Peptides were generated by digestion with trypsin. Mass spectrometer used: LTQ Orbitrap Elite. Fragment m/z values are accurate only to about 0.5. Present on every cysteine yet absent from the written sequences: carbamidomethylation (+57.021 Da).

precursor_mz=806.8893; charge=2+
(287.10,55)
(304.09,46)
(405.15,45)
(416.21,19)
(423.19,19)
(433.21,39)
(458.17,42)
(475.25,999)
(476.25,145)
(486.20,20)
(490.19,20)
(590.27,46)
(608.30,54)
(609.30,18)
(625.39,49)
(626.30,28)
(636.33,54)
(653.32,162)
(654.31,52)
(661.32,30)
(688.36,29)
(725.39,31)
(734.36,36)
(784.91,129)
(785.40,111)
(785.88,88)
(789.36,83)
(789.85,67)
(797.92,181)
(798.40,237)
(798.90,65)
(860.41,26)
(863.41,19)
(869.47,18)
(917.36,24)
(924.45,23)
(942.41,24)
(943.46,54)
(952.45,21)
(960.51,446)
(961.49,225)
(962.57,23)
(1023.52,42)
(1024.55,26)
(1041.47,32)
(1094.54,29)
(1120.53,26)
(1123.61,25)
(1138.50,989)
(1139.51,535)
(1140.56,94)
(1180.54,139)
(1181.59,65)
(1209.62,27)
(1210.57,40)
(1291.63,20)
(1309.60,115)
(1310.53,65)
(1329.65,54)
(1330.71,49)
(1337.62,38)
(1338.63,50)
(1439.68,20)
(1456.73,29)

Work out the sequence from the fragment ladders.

For precursor m/z 806.8893 and charge 2+: neutral mass 1611.764 Da.

In the y series, reading runs from the C-terminus and begins at water plus a proton (19.018):
y? 475.25: +456.23 = a stretch of undetermined residues
y? 590.27: +115.02 = D
y? 661.32: +71.05 = A
y? 863.41: +202.09 = tentatively A + M, or D + S, or T + T, order unknown
y? 960.51: +97.10 = P
y? 1123.61: +163.10 = Y
y? 1180.54: +56.93 = G
y? 1309.60: +129.06 = E
Mass difference, last y ion to MH+: 303.17 = tentatively F + R, or M(+15.99) + R, order unknown

b series, N-terminal end first, starting from the mass of a proton (1.007):
b2 304.09: +303.08 = tentatively F + R, or M(+15.99) + R, order unknown
b3 433.21: +129.12 = E
b4 490.19: +56.98 = G
b5 653.32: +163.13 = Y
b? 952.45: +299.13 = tentatively L/I + W, order unknown
b? 1023.52: +71.07 = A
b? 1138.50: +114.98 = D
b? 1209.62: +71.12 = A
b? 1337.62: +128.00 = K/Q
Beyond the last b ion, up to the whole peptide (MH+, less water): 257.14 = tentatively A + W, or C(+57.02) + P, or E + K/Q, or R + T, order unknown

Result: (303.08 Da)EGYP(202.09 Da)ADA(K/Q)(257.14 Da), incomplete where a mass is shown.

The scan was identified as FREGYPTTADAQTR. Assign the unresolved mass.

303.08: FR, 303.170 by calculation
202.09: TT, 202.095 by calculation
257.14: TR, 257.149 by calculation
Its calculated mass is 1611.764 Da, and the precursor gives 1611.764.

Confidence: secure, 99%
Ion assignments: 475.25 [y4] | 590.27 [y5] | 661.32 [y6] | 863.41 [y8] | 960.51 [y9] | 1123.61 [y10] | 1180.54 [y11] | 1309.60 [y12] | 304.09 [b2] | 433.21 [b3] | 490.19 [b4] | 653.32 [b5] | 952.45 [b8] | 1023.52 [b9] | 1138.50 [b10] | 1209.62 [b11] | 1337.62 [b12] | 458.17 [y4-NH3] | 942.41 [y9-H2O] | 943.46 [y9-NH3] | 1291.63 [y12-H2O] | 287.10 [b2-NH3] | 416.21 [b3-NH3] | 636.33 [b5-NH3] | 1120.53 [b10-H2O] | 405.15 [a3] | 625.39 [a5] | 924.45 [a8] | 797.92 [prec-H2O 2+] | 476.25 [y4 iso1] | 654.31 [b5 iso1] | 961.49 [y9 iso1] | 1024.55 [b9 iso1] | 1139.51 [b10 iso1] | 1310.53 [y12 iso1]